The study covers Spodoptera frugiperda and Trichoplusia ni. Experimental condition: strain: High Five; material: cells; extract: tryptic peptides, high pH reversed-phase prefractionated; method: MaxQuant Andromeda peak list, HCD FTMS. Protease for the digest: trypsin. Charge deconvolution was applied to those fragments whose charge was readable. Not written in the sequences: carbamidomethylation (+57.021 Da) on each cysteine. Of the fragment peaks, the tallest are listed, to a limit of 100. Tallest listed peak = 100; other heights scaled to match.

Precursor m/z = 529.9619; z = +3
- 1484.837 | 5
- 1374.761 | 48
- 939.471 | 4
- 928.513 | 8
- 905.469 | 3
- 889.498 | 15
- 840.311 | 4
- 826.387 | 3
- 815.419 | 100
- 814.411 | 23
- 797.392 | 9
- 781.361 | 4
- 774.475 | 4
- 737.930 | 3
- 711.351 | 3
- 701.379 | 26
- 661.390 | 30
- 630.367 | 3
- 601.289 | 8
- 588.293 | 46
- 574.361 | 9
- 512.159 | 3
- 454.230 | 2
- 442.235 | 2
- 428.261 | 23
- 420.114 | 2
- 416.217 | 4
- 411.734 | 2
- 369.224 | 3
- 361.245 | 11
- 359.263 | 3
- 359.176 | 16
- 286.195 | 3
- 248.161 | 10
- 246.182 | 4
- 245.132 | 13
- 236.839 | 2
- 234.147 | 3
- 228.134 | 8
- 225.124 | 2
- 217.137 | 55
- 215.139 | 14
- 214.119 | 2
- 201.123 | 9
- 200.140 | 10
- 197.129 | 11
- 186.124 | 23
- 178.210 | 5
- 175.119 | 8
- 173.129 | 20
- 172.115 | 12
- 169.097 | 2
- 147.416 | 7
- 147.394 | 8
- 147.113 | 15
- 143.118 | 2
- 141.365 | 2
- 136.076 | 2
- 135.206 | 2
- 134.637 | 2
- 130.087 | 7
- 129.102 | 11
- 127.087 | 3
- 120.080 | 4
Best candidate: NVDRTIDISSQLVK
Confidence: high
Modified residues: none; Theoretical neutral mass: 1586.8628 Da; Mass error: +0.7 ppm; Explained intensity: 29%; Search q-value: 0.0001; Protein match: Dolichyl-diphosphooligosaccharide--protein glycosyltransferase subunit 1 (LOC113496782, A0A7E5VU81); Protein's organism: Trichoplusia ni; Neutral mass: 1586.864 Da
Identified fragments: 129.102 (y1-18), 130.087 (y1-17), 147.113 (y1), 186.124 (a2), 214.119 (b2), 246.182 (y2), 359.263 (y3), 416.217 (internal-ISSQ), 574.361 (y5), 630.367 (y11^2+), 661.390 (y6), 774.475 (y7), 797.392 (b7-17), 814.411 (b7), 889.498 (y8), 1374.761 (y12)